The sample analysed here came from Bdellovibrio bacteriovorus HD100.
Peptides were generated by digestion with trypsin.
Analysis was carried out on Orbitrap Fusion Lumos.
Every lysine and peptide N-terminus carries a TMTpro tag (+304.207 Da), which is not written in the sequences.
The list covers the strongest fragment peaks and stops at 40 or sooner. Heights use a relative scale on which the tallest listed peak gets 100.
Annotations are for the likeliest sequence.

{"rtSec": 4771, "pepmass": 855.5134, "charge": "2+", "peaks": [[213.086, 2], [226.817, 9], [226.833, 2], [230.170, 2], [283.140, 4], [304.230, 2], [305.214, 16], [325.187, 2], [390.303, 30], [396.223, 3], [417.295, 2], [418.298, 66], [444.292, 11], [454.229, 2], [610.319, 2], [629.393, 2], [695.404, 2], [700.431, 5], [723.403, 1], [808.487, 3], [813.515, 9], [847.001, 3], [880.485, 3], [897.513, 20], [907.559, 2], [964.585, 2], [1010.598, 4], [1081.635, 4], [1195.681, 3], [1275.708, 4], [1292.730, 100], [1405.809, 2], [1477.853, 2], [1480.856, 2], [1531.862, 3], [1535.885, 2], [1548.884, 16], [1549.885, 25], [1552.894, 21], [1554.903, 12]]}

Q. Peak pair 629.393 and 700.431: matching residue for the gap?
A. The gap comes to 71.038. The residue that fits is alanine (A), residue mass 71.037.

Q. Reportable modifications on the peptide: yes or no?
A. Nope.

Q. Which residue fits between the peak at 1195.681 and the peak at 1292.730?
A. The difference is 97.049, which corresponds to proline (P), residue mass 97.053.

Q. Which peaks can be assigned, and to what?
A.
ion	m/z
int. PNA	283.140
tag ion	305.214
int. PQV	325.187
a1	390.303
int. PNAL	396.223
b1	418.298
y4	444.292
int. PQVE	454.229
int. PQVEGV	610.319
b3	629.393
b4	700.431
b5	813.515
parent-17^2	847.001
y8-17	880.485
y8	897.513
y9	1010.598
y10	1081.635
y11	1195.681
y12-17	1275.708
y12	1292.730
b11-17	1405.809

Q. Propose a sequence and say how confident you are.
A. IPNALPQVEGVIR, probability 99%

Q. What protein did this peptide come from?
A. Succinylglutamic semialdehyde dehydrogenase (astD, Q6MRF6), residues 133 to 145.